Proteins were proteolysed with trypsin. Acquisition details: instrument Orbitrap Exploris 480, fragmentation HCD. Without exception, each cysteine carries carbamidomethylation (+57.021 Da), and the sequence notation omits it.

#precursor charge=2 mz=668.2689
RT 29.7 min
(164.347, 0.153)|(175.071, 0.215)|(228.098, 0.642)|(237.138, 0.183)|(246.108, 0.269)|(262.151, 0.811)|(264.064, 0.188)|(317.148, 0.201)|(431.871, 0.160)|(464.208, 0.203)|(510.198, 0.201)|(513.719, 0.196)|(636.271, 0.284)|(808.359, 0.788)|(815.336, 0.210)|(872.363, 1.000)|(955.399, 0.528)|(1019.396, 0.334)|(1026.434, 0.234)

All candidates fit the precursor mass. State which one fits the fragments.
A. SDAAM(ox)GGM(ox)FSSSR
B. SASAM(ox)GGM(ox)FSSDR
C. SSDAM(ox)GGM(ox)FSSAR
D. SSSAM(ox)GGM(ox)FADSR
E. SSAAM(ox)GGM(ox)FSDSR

Choice E (SSAAM(ox)GGM(ox)FSDSR). Count the b and y ions that match: 1 for A, 7 for B, 1 for C, 2 for D and 9 for E.

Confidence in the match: 99%
Identified fragments:
- 262.151: y(2)
- 464.208: y(4)
- 815.336: y(7)
- 872.363: y(8)
- 1019.396: y(9)
- 510.198: y(9)(2+)
- 175.071: b(2)
- 246.108: b(3)
- 317.148: b(4)
- 808.359: y(8)-CH4SO
- 955.399: y(9)-CH4SO
- 1026.434: y(10)-CH4SO
- 228.098: b(3)-H2O
- 636.271: precursor-CH4SO(2+)